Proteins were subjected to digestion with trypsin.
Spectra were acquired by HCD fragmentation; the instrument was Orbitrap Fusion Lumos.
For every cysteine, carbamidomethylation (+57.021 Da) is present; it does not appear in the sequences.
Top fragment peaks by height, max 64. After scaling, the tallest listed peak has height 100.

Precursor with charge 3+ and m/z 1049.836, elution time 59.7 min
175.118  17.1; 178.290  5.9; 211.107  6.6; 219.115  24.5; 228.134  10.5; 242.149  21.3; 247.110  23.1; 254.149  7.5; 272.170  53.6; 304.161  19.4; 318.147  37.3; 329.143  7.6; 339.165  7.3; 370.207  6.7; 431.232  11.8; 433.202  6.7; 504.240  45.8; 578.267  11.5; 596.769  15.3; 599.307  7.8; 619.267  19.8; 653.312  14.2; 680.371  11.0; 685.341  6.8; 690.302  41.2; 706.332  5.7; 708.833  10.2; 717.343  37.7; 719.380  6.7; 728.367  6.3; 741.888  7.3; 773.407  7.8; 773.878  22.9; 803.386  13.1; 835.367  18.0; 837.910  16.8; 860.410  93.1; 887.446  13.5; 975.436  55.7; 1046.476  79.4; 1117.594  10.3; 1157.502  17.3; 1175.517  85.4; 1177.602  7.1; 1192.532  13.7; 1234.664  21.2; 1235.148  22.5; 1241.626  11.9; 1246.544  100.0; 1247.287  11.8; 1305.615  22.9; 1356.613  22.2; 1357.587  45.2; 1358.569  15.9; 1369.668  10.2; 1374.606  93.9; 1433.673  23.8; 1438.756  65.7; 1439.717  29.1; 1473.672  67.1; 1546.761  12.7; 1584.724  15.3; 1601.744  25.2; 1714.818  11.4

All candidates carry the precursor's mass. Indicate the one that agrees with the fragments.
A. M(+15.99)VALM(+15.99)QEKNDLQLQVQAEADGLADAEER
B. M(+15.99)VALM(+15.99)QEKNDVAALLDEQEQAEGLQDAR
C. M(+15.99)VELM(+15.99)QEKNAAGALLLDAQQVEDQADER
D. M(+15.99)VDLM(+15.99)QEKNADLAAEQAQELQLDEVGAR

A = M(+15.99)VALM(+15.99)QEKNDLQLQVQAEADGLADAEER.

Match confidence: confident
Annotation: 175.118 [y1] | 304.161 [y2] | 433.202 [y3] | 504.240 [y4] | 619.267 [y5] | 690.302 [y6] | 803.386 [y7] | 860.410 [y8] | 975.436 [y9] | 1046.476 [y10] | 1175.517 [y11] | 1246.544 [y12] | 1374.606 [y13] | 1473.672 [y14] | 1601.744 [y15] | 1714.818 [y16] | 247.110 [b2] | 318.147 [b3] | 431.232 [b4] | 578.267 [b5] | 835.367 [b7] | 1192.532 [b10] | 596.769 [b10²⁺] | 1305.615 [b11] | 653.312 [b11²⁺] | 1433.673 [b12] | 717.343 [b12²⁺] | 1546.761 [b13] | 773.878 [b13²⁺] | 837.910 [b14²⁺] | 887.446 [b15²⁺] | 1157.502 [y11-H2O] | 1357.587 [y13-NH3] | 1584.724 [y15-NH3] | 254.149 [b3-CH4SO] | 1369.668 [b12-CH4SO] | 708.833 [b12-NH3²⁺] | 219.115 [a2] | 228.134 [internal QV] | 242.149 [internal LQ] | 329.143 [internal QAE] | 370.207 [internal QLQ]